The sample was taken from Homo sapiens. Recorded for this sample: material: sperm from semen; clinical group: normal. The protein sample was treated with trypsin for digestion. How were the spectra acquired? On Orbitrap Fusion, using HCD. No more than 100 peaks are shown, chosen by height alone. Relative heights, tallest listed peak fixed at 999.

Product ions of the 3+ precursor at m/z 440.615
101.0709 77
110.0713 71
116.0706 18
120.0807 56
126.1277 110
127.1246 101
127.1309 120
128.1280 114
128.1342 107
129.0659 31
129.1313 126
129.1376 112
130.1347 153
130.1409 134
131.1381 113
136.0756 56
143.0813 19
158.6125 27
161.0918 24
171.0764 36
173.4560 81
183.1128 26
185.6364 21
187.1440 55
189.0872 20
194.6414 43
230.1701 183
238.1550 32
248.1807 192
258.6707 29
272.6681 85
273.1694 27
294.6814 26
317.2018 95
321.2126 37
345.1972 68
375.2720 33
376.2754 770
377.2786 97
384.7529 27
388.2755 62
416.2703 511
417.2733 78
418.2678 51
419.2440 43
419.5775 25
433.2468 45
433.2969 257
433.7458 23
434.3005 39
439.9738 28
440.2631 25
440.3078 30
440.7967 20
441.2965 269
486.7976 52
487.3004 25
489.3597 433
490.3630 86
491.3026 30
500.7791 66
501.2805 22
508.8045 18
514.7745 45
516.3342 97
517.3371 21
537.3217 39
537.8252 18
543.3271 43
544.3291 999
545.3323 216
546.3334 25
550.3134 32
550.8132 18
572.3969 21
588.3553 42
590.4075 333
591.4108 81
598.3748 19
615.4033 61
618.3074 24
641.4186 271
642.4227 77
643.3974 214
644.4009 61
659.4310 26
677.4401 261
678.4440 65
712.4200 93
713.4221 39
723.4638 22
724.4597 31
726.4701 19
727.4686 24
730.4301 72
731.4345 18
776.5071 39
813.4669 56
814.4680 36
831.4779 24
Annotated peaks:
* 376.2754 = y1
* 489.3597 = y2
* 590.4075 = y3
* 677.4401 = y4
* 776.5071 = y5
* 317.2018 = b1
* 416.2703 = b2
* 544.3291 = b3
* 643.3974 = b4
* 730.4301 = b5
* 831.4779 = b6
* 572.3969 = y3-H2O
* 659.4310 = y4-H2O
* 712.4200 = b5-H2O
* 813.4669 = b6-H2O
* 388.2755 = a2
* 516.3342 = a3
* 615.4033 = a4
* 161.0918 = int ST-CO
* 171.0764 = int ST-H2O
* 189.0872 = int ST
* 101.0709 = imm. Q
* 230.1701 = tag ion
* 126.1277 = reporter ion
* 127.1246 = reporter ion
* 127.1309 = reporter ion
* 128.1280 = reporter ion
* 128.1342 = reporter ion
* 129.1313 = reporter ion
* 129.1376 = reporter ion
* 130.1347 = reporter ion
* 130.1409 = reporter ion
* 131.1381 = reporter ion
* 377.2786 = y1 isotope
* 417.2733 = b2 isotope
* 490.3630 = y2 isotope
* 517.3371 = a3 isotope
* 545.3323 = b3 isotope
* 546.3334 = b3 2nd isotope
* 591.4108 = y3 isotope
* 644.4009 = b4 isotope
* 678.4440 = y4 isotope
* 713.4221 = b5-H2O isotope
* 731.4345 = b5 isotope
* 814.4680 = b6-H2O isotope
What it could be:
1. [TMT6plex]-SVQVSTLK[TMT6plex]: high, 99%
Mods: a TMT 6/10/11-plex tag on the N-terminus and a TMT 6/10/11-plex tag on K8; Explained intensity: 70%; Bond coverage: 7 of 7; Protein: Actin-related protein 2/3 complex subunit 1A (ARPC1A, Q92747); Location: 236-243; Taxon: Homo sapiens; Residues the ladder does not order: none